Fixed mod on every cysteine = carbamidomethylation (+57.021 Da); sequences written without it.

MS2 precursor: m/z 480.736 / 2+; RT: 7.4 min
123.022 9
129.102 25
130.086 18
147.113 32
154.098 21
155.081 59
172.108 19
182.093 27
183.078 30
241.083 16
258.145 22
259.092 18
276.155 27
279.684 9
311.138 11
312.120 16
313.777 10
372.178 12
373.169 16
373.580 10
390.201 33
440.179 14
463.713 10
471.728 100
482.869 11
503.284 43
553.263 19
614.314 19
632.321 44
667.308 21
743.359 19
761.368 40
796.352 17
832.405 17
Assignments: 147.113 is y1 +K; 276.155 is y2 +E; 390.201 is y3 +N; 503.284 is y4 +L; 632.321 is y5 +E; 761.368 is y6 +E; 832.405 is y7 +A; 129.102 is y1-H2O; 130.086 is y1-NH3; 258.145 is y2-H2O; 373.169 is y3-NH3; 614.314 is y5-H2O; 743.359 is y6-H2O; 372.178 is y6-H2O(2+); 182.093 is b2-H2O; 183.078 is b2-NH3; 311.138 is b3-H2O; 312.120 is b3-NH3; 440.179 is b4-H2O; 553.263 is b5-H2O; 667.308 is b6-H2O; 796.352 is b7-H2O; 172.108 is a2; 471.728 is precursor-H2O(2+); 241.083 is internal EE-H2O; 259.092 is internal EE
Putative peptide: QAEELNEK - very high, 99%
Mods: none
Protein match: ATP-dependent DNA helicase Q1 (RECQL, P46063)
Position in protein: 502-509
Stretches of unproven order: none

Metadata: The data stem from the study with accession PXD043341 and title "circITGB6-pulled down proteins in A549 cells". Taxon: Homo sapiens. Conditions of this sample: strain: A549; material: cell lysate pull-down eluate. The enzyme used for digestion was trypsin. The spectra come from Q Exactive, and fragmentation was by HCD.